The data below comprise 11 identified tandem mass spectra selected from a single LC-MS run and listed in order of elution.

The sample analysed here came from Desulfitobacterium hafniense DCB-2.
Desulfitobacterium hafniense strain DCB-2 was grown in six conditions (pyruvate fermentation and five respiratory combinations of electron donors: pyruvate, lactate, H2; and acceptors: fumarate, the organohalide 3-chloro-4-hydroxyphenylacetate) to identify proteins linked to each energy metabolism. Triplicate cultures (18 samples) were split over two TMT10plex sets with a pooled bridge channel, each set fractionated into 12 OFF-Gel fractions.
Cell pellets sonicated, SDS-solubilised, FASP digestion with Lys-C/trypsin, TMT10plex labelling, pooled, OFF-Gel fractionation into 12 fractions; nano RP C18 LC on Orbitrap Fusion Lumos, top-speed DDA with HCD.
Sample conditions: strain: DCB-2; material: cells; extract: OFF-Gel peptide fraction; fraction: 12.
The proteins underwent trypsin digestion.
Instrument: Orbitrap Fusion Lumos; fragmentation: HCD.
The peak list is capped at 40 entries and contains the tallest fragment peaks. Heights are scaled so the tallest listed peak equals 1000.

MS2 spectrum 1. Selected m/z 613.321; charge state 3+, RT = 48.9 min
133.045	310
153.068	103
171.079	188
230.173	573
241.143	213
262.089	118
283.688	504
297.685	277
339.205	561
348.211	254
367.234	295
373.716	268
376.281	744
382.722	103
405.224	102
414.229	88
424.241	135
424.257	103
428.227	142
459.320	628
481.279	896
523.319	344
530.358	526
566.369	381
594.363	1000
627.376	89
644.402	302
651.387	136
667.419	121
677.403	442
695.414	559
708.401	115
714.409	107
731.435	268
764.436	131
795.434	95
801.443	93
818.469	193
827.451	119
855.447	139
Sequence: (tmt)-HGGLTC(cam)TSSNAM(ox)K(tmt)
Match confidence: 0.98
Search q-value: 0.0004
Observed mass: 1836.941 Da
Stretches of unproven order: T7-S8, N10-A11
Ions assigned: [(594.36, "b4"), (481.28, "b3"), (376.28, "y1"), (459.32, "y2-CH4SO"), (230.17, "cleaved tag"), (339.21, "b5-H2O²⁺"), (695.41, "b5"), (530.36, "y3-CH4SO"), (677.40, "b5-H2O"), (566.37, "a4"), (523.32, "y2"), (133.05, "imm. C(cam)"), (644.40, "y4-CH4SO"), (367.23, "b1"), (297.69, "b4²⁺"), (731.44, "y5-CH4SO"), (348.21, "b5²⁺"), (241.14, "b3²⁺"), (818.47, "y6-CH4SO"), (428.23, "b6²⁺"), (855.45, "b6"), (667.42, "a5"), (827.45, "a6"), (262.09, "internal TC(cam)"), (708.40, "y4"), (424.26, "b2"), (795.43, "y5")]

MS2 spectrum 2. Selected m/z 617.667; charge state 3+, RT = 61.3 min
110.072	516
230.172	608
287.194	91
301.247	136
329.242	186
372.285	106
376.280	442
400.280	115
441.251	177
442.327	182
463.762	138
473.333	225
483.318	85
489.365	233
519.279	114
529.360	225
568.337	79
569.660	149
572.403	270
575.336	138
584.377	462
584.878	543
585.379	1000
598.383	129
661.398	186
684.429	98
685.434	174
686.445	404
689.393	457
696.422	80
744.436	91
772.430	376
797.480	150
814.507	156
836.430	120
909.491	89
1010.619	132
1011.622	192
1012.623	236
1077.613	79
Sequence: (tmt)-VLSC(cam)M(ox)HQNM(ox)IK(tmt)
Match confidence: 0.99
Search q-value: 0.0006
Observed mass: 1849.979 Da
Stretches of unproven order: H6-M9
Ions assigned: [(230.17, "cleaved tag"), (110.07, "imm. H"), (689.39, "b4"), (376.28, "y1"), (686.45, "y4-CH4SO"), (772.43, "b5-CH4SO"), (572.40, "y3-CH4SO"), (489.37, "y2"), (529.36, "b3"), (329.24, "b1"), (661.40, "a4"), (442.33, "b2"), (814.51, "y5-CH4SO"), (301.25, "a1"), (836.43, "b5"), (909.49, "b6-CH4SO")]

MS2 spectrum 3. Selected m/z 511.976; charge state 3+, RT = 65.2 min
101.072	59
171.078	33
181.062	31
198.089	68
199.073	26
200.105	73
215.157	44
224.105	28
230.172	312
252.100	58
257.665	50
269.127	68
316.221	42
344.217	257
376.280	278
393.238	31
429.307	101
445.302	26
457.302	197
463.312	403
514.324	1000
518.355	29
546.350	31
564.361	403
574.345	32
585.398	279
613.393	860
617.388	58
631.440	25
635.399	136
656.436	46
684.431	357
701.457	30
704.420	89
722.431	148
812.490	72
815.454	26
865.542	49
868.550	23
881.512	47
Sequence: (tmt)-NIGVAQSATSK(tmt)
Match confidence: 0.99
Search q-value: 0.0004
Observed mass: 1532.906 Da
Stretches of unproven order: none
Ions assigned: [(514.32, "b3"), (613.39, "b4"), (564.36, "y3"), (463.31, "y2"), (684.43, "b5"), (230.17, "cleaved tag"), (585.40, "a4"), (376.28, "y1"), (344.22, "b1"), (457.30, "b2"), (722.43, "y5"), (635.40, "y4"), (429.31, "a2"), (704.42, "y5-H2O"), (200.11, "internal AQ"), (812.49, "b6"), (101.07, "imm. Q"), (617.39, "y4-H2O"), (881.51, "b7-H2O"), (656.44, "a5"), (316.22, "a1"), (546.35, "y3-H2O"), (445.30, "y2-H2O")]

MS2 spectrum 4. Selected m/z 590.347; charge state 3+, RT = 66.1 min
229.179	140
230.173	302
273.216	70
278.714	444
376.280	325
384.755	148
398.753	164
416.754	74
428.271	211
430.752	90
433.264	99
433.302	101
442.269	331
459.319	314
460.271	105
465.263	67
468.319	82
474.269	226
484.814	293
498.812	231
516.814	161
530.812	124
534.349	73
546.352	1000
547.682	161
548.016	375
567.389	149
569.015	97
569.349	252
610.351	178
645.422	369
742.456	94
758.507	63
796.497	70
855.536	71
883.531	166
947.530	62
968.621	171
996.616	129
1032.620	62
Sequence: (tmt)-RVVM(ox)ESLVSM(ox)K(tmt)
Match confidence: 0.99
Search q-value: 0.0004
Observed mass: 1768.019 Da
Stretches of unproven order: R1-E5, S9-M10
Ions assigned: [(546.35, "y3-CH4SO"), (645.42, "y4-CH4SO"), (376.28, "y1"), (459.32, "y2-CH4SO"), (230.17, "cleaved tag"), (474.27, "b6²⁺"), (610.35, "y3"), (883.53, "b6-CH4SO"), (567.39, "b3-NH3"), (996.62, "b7-CH4SO"), (530.81, "b7²⁺"), (569.02, "precursor-CH4SO³⁺"), (430.75, "b5²⁺"), (468.32, "b2-NH3"), (796.50, "b5-CH4SO"), (465.26, "b6-H2O²⁺"), (758.51, "y5-CH4SO"), (947.53, "b6")]

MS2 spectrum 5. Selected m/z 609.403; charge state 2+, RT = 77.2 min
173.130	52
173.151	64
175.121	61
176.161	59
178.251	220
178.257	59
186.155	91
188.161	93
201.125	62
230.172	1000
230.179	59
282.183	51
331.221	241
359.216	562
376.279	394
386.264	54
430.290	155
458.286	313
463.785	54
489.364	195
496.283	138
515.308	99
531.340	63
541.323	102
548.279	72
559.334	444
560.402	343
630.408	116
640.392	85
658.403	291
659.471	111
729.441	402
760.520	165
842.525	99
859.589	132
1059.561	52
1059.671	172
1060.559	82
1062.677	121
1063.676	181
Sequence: (tmt)-EVTVALK(tmt)
Match confidence: 0.99
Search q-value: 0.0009
Observed mass: 1216.791 Da
Stretches of unproven order: none
Ions assigned: [(230.17, "cleaved tag"), (359.22, "b1"), (559.33, "b3"), (729.44, "b5"), (376.28, "y1"), (560.40, "y3"), (458.29, "b2"), (658.40, "b4"), (331.22, "a1"), (489.36, "y2"), (760.52, "y5"), (859.59, "y6"), (630.41, "a4"), (659.47, "y4"), (541.32, "b3-H2O"), (842.53, "b6"), (640.39, "b4-H2O"), (531.34, "a3"), (201.13, "internal VT"), (173.13, "internal VT-CO")]

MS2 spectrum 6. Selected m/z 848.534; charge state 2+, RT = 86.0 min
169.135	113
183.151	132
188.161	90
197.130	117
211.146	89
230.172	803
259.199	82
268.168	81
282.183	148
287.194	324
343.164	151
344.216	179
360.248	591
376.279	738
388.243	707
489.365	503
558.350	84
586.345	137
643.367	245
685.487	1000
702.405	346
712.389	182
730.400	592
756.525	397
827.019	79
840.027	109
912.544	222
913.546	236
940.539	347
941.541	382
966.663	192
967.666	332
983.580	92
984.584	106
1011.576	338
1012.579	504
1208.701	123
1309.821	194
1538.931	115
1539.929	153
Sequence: (tmt)-GTPTGSPIAPVIK(tmt)
Match confidence: 0.99
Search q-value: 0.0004
Observed mass: 1695.053 Da
Stretches of unproven order: P3-T4, P7-I8, P10-V11
Ions assigned: [(685.49, "y4"), (230.17, "cleaved tag"), (376.28, "y1"), (388.24, "b2"), (730.40, "b6"), (360.25, "a2"), (489.37, "y2"), (756.53, "y5"), (941.54, "b8 M+1"), (940.54, "b8"), (702.41, "a6"), (1011.58, "b9"), (287.19, "b1"), (643.37, "b5"), (913.55, "a8 M+1"), (912.54, "a8"), (966.66, "y7"), (712.39, "b6-H2O"), (343.16, "internal PTGS"), (282.18, "internal PIA"), (586.35, "b4"), (183.15, "internal PI-CO"), (197.13, "internal PV"), (169.14, "internal PV-CO"), (984.58, "a9 M+1"), (983.58, "a9"), (211.15, "internal PI"), (558.35, "a4"), (259.20, "a1"), (268.17, "internal APV")]

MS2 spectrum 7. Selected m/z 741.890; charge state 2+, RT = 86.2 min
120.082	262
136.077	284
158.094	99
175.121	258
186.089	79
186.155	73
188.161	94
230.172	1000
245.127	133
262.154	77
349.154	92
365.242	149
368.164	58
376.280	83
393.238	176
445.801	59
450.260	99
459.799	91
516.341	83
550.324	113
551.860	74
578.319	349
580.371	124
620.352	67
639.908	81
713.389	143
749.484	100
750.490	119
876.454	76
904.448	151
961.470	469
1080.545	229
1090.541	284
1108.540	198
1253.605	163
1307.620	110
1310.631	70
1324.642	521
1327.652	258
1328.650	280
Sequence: (tmt)-YGQYYGFISR
Match confidence: 0.99
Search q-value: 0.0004
Observed mass: 1481.765 Da
Stretches of unproven order: none
Ions assigned: [(230.17, "cleaved tag"), (961.47, "b6"), (578.32, "b3"), (136.08, "imm. Y"), (1090.54, "y9"), (120.08, "imm. F"), (175.12, "y1"), (1080.55, "a7"), (1108.54, "b7"), (393.24, "b1"), (904.45, "b5"), (365.24, "a1"), (245.13, "y2-NH3"), (550.32, "a3"), (450.26, "b2"), (158.09, "y1-NH3"), (349.15, "internal GQY"), (186.09, "internal GQ"), (262.15, "y2"), (876.45, "a5"), (368.16, "internal YGF")]

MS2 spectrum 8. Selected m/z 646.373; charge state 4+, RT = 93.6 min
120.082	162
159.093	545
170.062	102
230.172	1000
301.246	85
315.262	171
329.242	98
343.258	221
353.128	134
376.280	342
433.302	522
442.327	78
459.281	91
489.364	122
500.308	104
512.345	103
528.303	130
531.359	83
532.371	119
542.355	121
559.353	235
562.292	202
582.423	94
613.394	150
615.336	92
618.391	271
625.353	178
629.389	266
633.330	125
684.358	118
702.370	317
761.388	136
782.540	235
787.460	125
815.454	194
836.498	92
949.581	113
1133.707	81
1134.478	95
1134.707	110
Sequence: (tmt)-M(ox)AGGAQM(ox)FSFPGK(tmt)PPVLK(tmt)
Match confidence: 0.90
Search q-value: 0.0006
Observed mass: 2581.463 Da
Stretches of unproven order: M1-G4, M7-K13, P14-V16
Ions assigned: [(230.17, "cleaved tag"), (376.28, "y1"), (782.54, "y5"), (562.29, "b4"), (120.08, "imm. F"), (761.39, "b6"), (633.33, "b5"), (489.36, "y2")]

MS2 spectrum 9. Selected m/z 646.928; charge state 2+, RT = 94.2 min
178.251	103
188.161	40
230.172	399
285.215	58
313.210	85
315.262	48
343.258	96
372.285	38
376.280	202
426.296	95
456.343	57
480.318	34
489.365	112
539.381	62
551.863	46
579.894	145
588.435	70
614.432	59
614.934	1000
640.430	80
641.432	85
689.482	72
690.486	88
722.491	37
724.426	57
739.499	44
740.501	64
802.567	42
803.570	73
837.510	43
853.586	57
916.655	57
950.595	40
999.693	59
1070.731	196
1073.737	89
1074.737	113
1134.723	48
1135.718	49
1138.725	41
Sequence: (tmt)-LLLGAGYK(tmt)
Match confidence: 0.90
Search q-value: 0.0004
Observed mass: 1291.841 Da
Stretches of unproven order: G4-Y7
Ions assigned: [(230.17, "cleaved tag"), (376.28, "y1"), (343.26, "b1"), (724.43, "y5"), (456.34, "b2"), (315.26, "a1"), (837.51, "y6"), (950.60, "y7")]

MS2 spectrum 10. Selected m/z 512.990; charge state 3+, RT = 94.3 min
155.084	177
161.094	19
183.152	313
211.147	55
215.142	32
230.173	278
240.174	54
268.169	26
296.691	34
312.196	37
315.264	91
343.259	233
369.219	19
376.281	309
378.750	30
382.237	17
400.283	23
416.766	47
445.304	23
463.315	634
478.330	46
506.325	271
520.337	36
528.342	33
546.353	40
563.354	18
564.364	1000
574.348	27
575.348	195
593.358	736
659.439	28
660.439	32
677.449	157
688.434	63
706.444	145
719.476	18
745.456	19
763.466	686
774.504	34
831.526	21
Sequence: (tmt)-LYSIGPITSK(tmt)
Match confidence: 0.99
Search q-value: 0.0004
Observed mass: 1535.948 Da
Stretches of unproven order: none
Ions assigned: [(564.36, "y3"), (593.36, "b3"), (763.47, "b5"), (463.32, "y2"), (183.15, "internal PI-CO"), (376.28, "y1"), (230.17, "cleaved tag"), (506.33, "b2"), (343.26, "b1"), (575.35, "b3-H2O"), (155.08, "internal GP"), (677.45, "y4"), (706.44, "b4"), (315.26, "a1"), (688.43, "b4-H2O"), (211.15, "internal PI"), (478.33, "a2"), (546.35, "y3-H2O"), (312.20, "internal PIT"), (774.50, "y5"), (215.14, "internal IT"), (378.75, "y5-H2O²⁺"), (659.44, "y4-H2O"), (268.17, "internal IGP"), (445.30, "y2-H2O"), (831.53, "y6"), (369.22, "internal GPIT"), (745.46, "b5-H2O")]

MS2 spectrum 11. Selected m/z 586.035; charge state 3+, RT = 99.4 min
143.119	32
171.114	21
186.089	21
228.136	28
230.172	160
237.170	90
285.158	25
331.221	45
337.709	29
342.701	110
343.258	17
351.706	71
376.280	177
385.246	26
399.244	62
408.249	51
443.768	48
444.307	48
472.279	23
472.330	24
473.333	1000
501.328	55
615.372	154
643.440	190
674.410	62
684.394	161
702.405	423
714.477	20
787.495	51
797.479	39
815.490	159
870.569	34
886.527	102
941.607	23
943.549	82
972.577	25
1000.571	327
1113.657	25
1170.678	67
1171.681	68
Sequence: (tmt)-TLGNSLAGGLGLPK(tmt)
Match confidence: 0.99
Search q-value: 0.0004
Observed mass: 1755.083 Da
Stretches of unproven order: none
Ions assigned: [(473.33, "y2"), (702.41, "b5"), (1000.57, "b9"), (643.44, "y4"), (376.28, "y1"), (684.39, "b5-H2O"), (230.17, "cleaved tag"), (815.49, "b6"), (615.37, "b4"), (886.53, "b7"), (237.17, "y2²⁺"), (943.55, "b8"), (1171.68, "b11 M+1"), (1170.68, "b11"), (674.41, "a5"), (501.33, "b3"), (787.50, "a6"), (444.31, "b2"), (331.22, "b1"), (797.48, "b6-H2O"), (870.57, "y7"), (143.12, "internal LG-CO"), (228.14, "internal GGL"), (972.58, "a9"), (1113.66, "b10"), (285.16, "internal LGN"), (941.61, "y8"), (171.11, "internal LG"), (186.09, "internal AGG")]